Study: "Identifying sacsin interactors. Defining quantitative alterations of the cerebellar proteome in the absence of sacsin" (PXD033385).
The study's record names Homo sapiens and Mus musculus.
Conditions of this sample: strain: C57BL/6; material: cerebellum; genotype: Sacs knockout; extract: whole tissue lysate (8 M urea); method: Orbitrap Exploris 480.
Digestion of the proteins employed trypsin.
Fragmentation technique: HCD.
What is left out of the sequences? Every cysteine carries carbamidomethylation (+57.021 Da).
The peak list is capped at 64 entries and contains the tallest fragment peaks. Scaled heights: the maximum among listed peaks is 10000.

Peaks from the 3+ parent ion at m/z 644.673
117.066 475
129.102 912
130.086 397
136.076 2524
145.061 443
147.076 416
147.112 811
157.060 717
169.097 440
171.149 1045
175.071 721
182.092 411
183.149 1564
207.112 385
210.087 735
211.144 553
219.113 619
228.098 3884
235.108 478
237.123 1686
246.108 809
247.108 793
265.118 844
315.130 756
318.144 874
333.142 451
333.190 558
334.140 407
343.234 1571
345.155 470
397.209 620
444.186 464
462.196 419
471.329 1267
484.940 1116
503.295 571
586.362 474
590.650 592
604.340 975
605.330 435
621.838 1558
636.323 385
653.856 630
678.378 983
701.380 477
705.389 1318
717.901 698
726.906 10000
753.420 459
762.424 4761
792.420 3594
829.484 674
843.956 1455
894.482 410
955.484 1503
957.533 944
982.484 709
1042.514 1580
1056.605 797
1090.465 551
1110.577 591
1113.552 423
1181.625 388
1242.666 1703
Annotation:
mz,ion
147.112,y1
343.234,y3
471.329,y4
586.362,y5
701.380,y6
829.484,y7
957.533,y8
1056.605,y9
1242.666,y11
621.838,y11^2
678.378,y12^2
726.906,y13^2
762.424,y14^2
843.956,y15^2
894.482,y16^2
145.061,b2
246.108,b3
129.102,y1-18
130.086,y1-17
717.901,y13-18^2
753.420,y14-18^2
228.098,b3-18
462.196,b5-18
117.066,a2
169.097,int(AP)
183.149,int(PI-28)
207.112,int(YA-28)
211.144,int(PI)
235.108,int(YA)
237.123,int(TY-28)
247.108,int(TY-18)
265.118,int(TY)
397.209,int(PIGE)
136.076,Y immonium
Potential peptides:
* GSTYAPIGEVQKDDKPVK | 0.99
PTMs: none
Elemental formula: C85H138N22O29
Calculated mass: 1931.0000 Da
From protein: Sarcoplasmic/endoplasmic reticulum calcium ATPase 2 (Atp2a2, O55143)
Position in protein: 386-403
Measured neutral mass: 1930.997 Da
Termini: one end was not made by the enzyme
Order taken from the database: G1-S2, G8-E9, P16-V17